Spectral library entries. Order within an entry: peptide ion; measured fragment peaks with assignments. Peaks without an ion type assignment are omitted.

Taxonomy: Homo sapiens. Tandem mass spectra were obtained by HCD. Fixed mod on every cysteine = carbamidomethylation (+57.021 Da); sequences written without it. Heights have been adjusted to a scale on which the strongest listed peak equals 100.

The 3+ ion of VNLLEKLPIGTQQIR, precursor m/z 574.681
175.119	13	y1
197.092	11	b2-NH3
214.119	43	b2
288.203	7	y2
327.203	12	b3
371.230	13	internal-LEK
456.766	10	y8^2
484.314	14	internal-LLEK
544.320	7	y4
645.368	7	y5
702.389	53	y6
754.964	7	y13^2
793.480	7	b7-NH3
810.508	8	b7
815.479	10	y7
894.517	7	y8-H2O
912.525	100	y8
1025.609	19	y9
Probability: 0.99